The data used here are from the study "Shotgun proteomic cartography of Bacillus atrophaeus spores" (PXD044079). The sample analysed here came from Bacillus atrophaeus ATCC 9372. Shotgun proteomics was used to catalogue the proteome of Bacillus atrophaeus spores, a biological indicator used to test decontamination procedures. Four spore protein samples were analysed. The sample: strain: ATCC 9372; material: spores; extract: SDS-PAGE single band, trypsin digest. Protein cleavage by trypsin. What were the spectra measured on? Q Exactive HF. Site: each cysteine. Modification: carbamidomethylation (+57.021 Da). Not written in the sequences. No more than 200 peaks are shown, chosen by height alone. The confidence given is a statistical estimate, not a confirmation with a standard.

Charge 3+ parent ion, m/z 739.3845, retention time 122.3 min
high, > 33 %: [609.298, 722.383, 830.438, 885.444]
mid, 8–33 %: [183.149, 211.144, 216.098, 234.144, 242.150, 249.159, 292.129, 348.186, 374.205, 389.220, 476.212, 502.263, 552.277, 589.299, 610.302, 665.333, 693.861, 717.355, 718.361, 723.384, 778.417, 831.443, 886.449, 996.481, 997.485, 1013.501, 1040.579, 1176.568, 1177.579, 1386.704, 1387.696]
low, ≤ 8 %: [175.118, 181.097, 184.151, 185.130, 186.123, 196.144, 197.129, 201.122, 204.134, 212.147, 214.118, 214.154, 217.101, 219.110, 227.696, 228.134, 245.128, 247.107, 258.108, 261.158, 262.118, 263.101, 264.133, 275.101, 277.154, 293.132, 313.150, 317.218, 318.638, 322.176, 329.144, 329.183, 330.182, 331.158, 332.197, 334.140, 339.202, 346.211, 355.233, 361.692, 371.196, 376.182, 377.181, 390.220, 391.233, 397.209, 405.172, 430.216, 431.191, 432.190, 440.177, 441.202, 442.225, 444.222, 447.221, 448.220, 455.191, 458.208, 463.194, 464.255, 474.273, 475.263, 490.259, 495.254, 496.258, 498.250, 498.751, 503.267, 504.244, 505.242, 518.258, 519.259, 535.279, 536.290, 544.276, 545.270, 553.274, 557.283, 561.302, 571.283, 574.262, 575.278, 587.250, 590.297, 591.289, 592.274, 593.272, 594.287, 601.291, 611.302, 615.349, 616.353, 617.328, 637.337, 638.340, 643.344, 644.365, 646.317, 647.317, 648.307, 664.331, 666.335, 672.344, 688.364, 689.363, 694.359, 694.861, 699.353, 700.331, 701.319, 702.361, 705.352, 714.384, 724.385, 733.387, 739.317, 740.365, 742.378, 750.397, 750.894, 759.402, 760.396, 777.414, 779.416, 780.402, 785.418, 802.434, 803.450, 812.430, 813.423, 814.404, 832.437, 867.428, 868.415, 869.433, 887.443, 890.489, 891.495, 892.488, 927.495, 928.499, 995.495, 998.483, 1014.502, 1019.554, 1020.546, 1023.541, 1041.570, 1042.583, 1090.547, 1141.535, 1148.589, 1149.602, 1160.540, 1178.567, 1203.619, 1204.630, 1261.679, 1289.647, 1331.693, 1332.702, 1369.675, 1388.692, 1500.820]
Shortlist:
1) AAADFLQIPLYQYLGGFNSK, probability 0.99
PTMs: none
Molecular formula: C105H154N24O29
Explained intensity: 73%
Cleavages seen: 16 of 19
Source protein: Enolase (eno, A0ABN3ZFQ3)
Location: 121-140
Identified fragments: [(183.149, "internal IP-CO"), (184.151, "internal IP-CO isotope"), (186.123, "a3"), (211.144, "internal IP"), (212.147, "internal IP isotope"), (214.118, "b3"), (214.154, "internal LQ-CO"), (228.134, "internal LGG"), (234.144, "y2"), (242.150, "internal LQ"), (249.159, "internal LY-CO"), (258.108, "internal AAD"), (261.158, "internal FL"), (262.118, "internal FN"), (263.101, "internal DF"), (264.133, "internal YQ-CO"), (277.154, "internal LY"), (292.129, "internal YQ"), (293.132, "internal YQ isotope"), (329.144, "b4"), (331.158, "y3-NH3"), (334.140, "internal ADF"), (339.202, "internal QIP"), (348.186, "y3"), (355.233, "internal LQI"), (361.692, "y7++"), (374.205, "internal PLY"), (389.220, "internal FLQ"), (390.220, "internal FLQ isotope"), (447.221, "internal ADFL"), (448.220, "a5"), (455.191, "internal YQY"), (458.208, "b5-H2O"), (476.212, "b5"), (495.254, "y4"), (496.258, "y4 isotope"), (498.250, "y9-H2O++"), (498.751, "y9-H2O++ isotope"), (502.263, "internal PLYQ"), (503.267, "internal PLYQ isotope"), (504.244, "internal DFLQ"), (552.277, "y5"), (561.302, "a6"), (571.283, "b6-H2O"), (589.299, "b6"), (590.297, "b6 isotope"), (591.289, "y6-H2O"), (592.274, "y6-NH3"), (593.272, "y6-NH3 isotope"), (609.298, "y6"), (610.302, "y6 isotope"), (611.302, "y6 2nd isotope"), (689.363, "a7"), (693.861, "y12++"), (694.359, "y12++ isotope"), (694.861, "y12++ 2nd isotope"), (700.331, "b7-NH3"), (705.352, "y7-NH3"), (717.355, "b7"), (718.361, "b7 isotope"), (722.383, "y7"), (723.384, "y7 isotope"), (724.385, "y7 2nd isotope"), (733.387, "precursor-H2O+++"), (750.397, "y13++"), (750.894, "y13++ isotope"), (778.417, "internal PLYQYL"), (779.416, "internal PLYQYL isotope"), (812.430, "b8-H2O"), (830.438, "b8"), (831.443, "b8 isotope"), (867.428, "y8-H2O"), (868.415, "y8-NH3"), (885.444, "y8"), (886.449, "y8 isotope"), (927.495, "b9"), (928.499, "b9 isotope"), (995.495, "y9-H2O"), (996.481, "y9-NH3"), (997.485, "y9-NH3 isotope"), (998.483, "y9-NH3 2nd isotope"), (1013.501, "y9"), (1014.502, "y9 isotope"), (1023.541, "b10-NH3"), (1040.579, "b10"), (1176.568, "y10"), (1177.579, "y10 isotope"), (1289.647, "y11"), (1331.693, "b12"), (1332.702, "b12 isotope"), (1369.675, "y12-NH3"), (1386.704, "y12"), (1387.696, "y12 isotope"), (1388.692, "y12 2nd isotope")]